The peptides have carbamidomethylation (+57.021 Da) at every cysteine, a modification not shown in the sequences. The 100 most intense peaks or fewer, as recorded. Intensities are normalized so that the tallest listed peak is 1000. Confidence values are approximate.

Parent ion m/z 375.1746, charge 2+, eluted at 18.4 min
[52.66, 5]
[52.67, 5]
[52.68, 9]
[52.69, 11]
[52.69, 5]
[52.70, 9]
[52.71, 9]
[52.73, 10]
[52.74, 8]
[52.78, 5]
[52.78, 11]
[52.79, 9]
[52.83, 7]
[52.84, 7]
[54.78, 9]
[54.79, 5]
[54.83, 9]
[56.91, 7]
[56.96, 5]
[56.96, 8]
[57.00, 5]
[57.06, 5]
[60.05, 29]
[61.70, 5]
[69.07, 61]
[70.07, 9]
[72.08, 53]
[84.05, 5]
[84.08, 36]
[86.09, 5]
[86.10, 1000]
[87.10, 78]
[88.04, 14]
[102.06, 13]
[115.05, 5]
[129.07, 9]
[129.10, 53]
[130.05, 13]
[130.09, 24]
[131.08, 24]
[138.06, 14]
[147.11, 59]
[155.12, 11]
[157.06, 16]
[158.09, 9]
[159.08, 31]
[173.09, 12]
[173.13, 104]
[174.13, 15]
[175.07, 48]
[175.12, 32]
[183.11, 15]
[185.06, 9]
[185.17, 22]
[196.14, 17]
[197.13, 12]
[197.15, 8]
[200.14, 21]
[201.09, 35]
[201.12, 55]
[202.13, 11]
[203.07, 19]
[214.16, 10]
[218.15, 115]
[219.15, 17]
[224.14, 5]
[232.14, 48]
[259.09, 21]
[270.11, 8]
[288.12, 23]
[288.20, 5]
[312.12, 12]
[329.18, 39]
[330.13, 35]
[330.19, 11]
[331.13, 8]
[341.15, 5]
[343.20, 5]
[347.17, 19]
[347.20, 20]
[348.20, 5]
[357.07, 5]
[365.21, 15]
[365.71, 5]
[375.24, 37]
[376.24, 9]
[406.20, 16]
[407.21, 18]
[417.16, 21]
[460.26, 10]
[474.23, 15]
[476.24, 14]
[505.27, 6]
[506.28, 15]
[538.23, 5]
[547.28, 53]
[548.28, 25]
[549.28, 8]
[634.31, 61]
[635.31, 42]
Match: DSSLDGR (confident, 99%)
PTMs: none
Mass error: -0.7 ppm
Share of listed intensity explained: 51%
Backbone bonds with an ion: 5 of 6
Protein: NADH dehydrogenase [ubiquinone] 1 alpha subcomplex assembly factor 4 (NdufAF4, Q9VH39)
Position in protein: 61-67
Species: Drosophila melanogaster
Precursor neutral mass: 748.335 Da
Order taken from the database: D1-S2
Ions assigned: 60.05: imm. S; 86.10: imm. L/I; 87.10: imm. L/I iso1; 88.04: a1; 158.09: y1-17; 173.13: internal SL-28; 174.13: internal SL-28 iso1; 175.07: a2; 175.12: y1; 183.11: internal SL-18; 185.06: b2-18; 201.12: internal SL; 202.13: internal SL iso1; 203.07: b2; 232.14: y2; 347.17: y3; 460.26: y4

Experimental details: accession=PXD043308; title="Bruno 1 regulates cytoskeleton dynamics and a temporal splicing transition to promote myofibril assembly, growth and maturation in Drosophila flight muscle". Biological source: Drosophila melanogaster. The sample: material: flight muscle. The digestion used trypsin. These are HCD spectra acquired on Q Exactive HF.